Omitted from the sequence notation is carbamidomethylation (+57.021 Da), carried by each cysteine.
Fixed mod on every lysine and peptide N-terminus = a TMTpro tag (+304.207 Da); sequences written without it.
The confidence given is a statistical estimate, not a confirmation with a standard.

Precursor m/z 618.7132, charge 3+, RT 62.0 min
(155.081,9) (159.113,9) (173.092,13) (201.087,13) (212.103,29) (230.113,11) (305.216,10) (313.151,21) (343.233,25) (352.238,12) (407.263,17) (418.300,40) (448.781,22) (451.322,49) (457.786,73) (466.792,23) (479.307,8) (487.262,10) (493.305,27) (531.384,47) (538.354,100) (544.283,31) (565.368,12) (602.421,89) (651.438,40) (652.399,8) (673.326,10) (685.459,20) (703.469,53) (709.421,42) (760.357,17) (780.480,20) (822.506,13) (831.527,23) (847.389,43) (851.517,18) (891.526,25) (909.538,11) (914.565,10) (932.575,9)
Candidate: LLATQTAAELSK, 0.99
Modified residues: only the fixed ones
Precursor error: +3.2 ppm
Intensity explained: 57%
Bonds covered: 11 of 11
From protein: Isoform 2 of NADH dehydrogenase [ubiquinone] flavoprotein 3, mitochondrial (NDUFV3, P56181-2)
Residues: 67-78
Measured neutral mass: 1853.118 Da
Residues whose order the peaks leave open: none
Interpreted peaks:
(155.081,9) [internal AT-H2O] (159.113,9) [none] (173.092,13) [internal AT] (201.087,13) [internal AE] (212.103,29) [internal TQ-H2O] (230.113,11) [internal TQ] (305.216,10) [whole tag] (313.151,21) [none] (343.233,25) [none] (352.238,12) [none] (407.263,17) [none] (418.300,40) [b1] (448.781,22) [none] (451.322,49) [y1] (457.786,73) [none] (466.792,23) [none] (479.307,8) [none] (487.262,10) [none] (493.305,27) [none] (531.384,47) [b2] (538.354,100) [y2] (544.283,31) [none] (565.368,12) [none] (602.421,89) [b3] (651.438,40) [y3] (652.399,8) [none] (673.326,10) [none] (685.459,20) [b4-H2O] (703.469,53) [b4] (709.421,42) [none] (760.357,17) [none] (780.480,20) [y4] (822.506,13) [none] (831.527,23) [b5] (847.389,43) [none] (851.517,18) [y5] (891.526,25) [none] (909.538,11) [none] (914.565,10) [b6-H2O] (932.575,9) [b6]

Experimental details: Sample from Homo sapiens. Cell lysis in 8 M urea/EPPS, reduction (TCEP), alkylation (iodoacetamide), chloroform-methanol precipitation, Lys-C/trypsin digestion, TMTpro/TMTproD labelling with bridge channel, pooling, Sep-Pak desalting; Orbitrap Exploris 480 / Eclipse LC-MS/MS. Conditions of this sample: material: cells. Proteins were cut into peptides with trypsin. Frag. method: HCD.